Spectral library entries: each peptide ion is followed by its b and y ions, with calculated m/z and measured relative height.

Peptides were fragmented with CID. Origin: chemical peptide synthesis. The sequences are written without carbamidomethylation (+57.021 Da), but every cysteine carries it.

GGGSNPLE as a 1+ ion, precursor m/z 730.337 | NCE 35
259.104 / 1.0 = b4
261.145 / 3.0 = y2
358.197 / 100.0 = y3
373.147 / 11.0 = b5
470.199 / 6.0 = b6
472.240 / 11.0 = y4
559.272 / 3.0 = y5
583.283 / 89.0 = b7
616.294 / 7.0 = y6
673.315 / 3.0 = y7

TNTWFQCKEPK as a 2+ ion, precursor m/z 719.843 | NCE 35
216.098 / 7.0 = b2
244.166 / 43.0 = y2
317.146 / 11.0 = b3
373.208 / 7.0 = y3
468.734 / 2.0 = y7^2+
501.303 / 8.0 = y4
503.225 / 4.0 = b4
561.774 / 18.0 = y8^2+
598.264 / 2.0 = b9^2+
612.298 / 73.0 = y9^2+
646.790 / 1.0 = b10^2+
650.293 / 3.0 = b5
661.334 / 31.0 = y5
669.319 / 16.0 = y10^2+
778.352 / 4.0 = b6
789.392 / 30.0 = y6
936.461 / 80.0 = y7
938.383 / 5.0 = b7
1066.477 / 10.0 = b8
1122.540 / 33.0 = y8
1195.520 / 100.0 = b9
1223.588 / 14.0 = y9

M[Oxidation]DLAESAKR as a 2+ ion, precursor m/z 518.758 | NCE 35
175.119 / 18.6 = y1
263.070 / 30.2 = b2
303.214 / 7.0 = y2
331.185 / 4.7 = y6^2+
374.251 / 11.6 = y3
376.154 / 53.5 = b3
387.727 / 72.1 = y7^2+
431.702 / 4.7 = b8^2+
445.241 / 11.6 = y8^2+
447.191 / 14.0 = b4
461.283 / 46.5 = y4
576.233 / 11.6 = b5
590.326 / 51.2 = y5
661.363 / 100.0 = y6
663.265 / 7.0 = b6
734.303 / 4.7 = b7
774.447 / 37.2 = y7
862.398 / 7.0 = b8
889.474 / 9.3 = y8

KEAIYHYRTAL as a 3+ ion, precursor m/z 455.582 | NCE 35
258.145 / 1.0 = b2
312.179 / 2.0 = y5^2+
371.698 / 17.0 = b6^2+
380.709 / 28.0 = y6^2+
442.266 / 5.0 = b4
460.288 / 8.0 = y4
462.240 / 8.0 = y7^2+
518.782 / 8.0 = y8^2+
531.280 / 2.0 = b8^2+
554.301 / 73.0 = y9^2+
581.804 / 2.0 = b9^2+
605.329 / 14.0 = b5
617.322 / 15.0 = b10^2+
618.822 / 100.0 = y10^2+
623.351 / 72.0 = y5
760.410 / 11.0 = y6
923.473 / 4.0 = y7

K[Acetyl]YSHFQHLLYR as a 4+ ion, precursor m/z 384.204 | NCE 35
175.119 / 3.0 = y1
226.137 / 2.0 = y3^2+
235.783 / 1.0 = b5^3+
279.637 / 13.0 = b4^2+
282.679 / 20.0 = y4^2+
324.156 / 14.0 = b7^3+
326.184 / 9.0 = y7^3+
334.176 / 4.0 = b2
338.182 / 61.0 = y2
351.208 / 9.0 = y5^2+
353.171 / 6.0 = b5^2+
361.851 / 14.0 = b8^3+
371.870 / 13.0 = y8^3+
399.545 / 3.0 = b9^3+
400.881 / 49.0 = y9^3+
415.238 / 2.0 = y6^2+
417.201 / 3.0 = b6^2+
421.208 / 2.0 = b3
451.266 / 69.0 = y3
453.900 / 1.0 = b10^3+
455.235 / 71.0 = y10^3+
485.730 / 100.0 = b7^2+
488.772 / 41.0 = y7^2+
542.272 / 16.0 = b8^2+
557.301 / 5.0 = y8^2+
558.267 / 7.0 = b4
564.350 / 12.0 = y4
598.814 / 2.0 = b9^2+
600.817 / 3.0 = y9^2+
701.409 / 6.0 = y5
833.394 / 10.0 = b6

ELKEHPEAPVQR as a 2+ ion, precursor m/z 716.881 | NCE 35
467.735 / 6.5 = b8^2+
499.299 / 13.0 = y4
500.271 / 13.0 = b4
531.770 / 2.2 = y9^2+
570.336 / 19.6 = y5
595.817 / 13.0 = y10^2+
637.330 / 26.1 = b5
652.359 / 19.6 = y11^2+
699.378 / 17.4 = y6
796.431 / 100.0 = y7
863.426 / 6.5 = b7
933.490 / 37.0 = y8
934.463 / 21.7 = b8
1062.533 / 15.2 = y9
1258.643 / 2.2 = b11